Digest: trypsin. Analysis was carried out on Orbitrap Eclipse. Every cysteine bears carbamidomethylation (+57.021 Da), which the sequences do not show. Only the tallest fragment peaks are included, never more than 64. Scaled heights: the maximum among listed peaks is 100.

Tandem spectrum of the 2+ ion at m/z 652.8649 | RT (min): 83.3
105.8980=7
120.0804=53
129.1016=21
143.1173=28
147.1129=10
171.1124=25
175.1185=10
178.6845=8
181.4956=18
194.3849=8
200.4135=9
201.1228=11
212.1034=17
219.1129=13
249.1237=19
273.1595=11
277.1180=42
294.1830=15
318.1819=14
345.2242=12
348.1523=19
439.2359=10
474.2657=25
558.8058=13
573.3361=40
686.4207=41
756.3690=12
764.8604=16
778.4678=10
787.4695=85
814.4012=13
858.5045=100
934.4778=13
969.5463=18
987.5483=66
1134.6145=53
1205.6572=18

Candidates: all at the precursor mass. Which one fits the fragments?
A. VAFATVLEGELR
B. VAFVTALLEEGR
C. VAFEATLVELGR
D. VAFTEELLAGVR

C; VAFEATLVELGR. The number of matched b and y ions is 7 for A, 6 for B, 12 for C and 6 for D.

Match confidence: firm
Marked peaks: 175.12 y1 | 345.22 y3 | 474.27 y4 | 573.34 y5 | 686.42 y6 | 787.47 y7 | 858.50 y8 | 987.55 y9 | 1134.61 y10 | 1205.66 y11 | 171.11 b2 | 318.18 b3 | 969.55 y9-H2O | 558.81 y10-H2O++ | 143.12 a2 | 219.11 internal AF | 249.12 internal FE-CO | 277.12 internal FE | 120.08 imm. F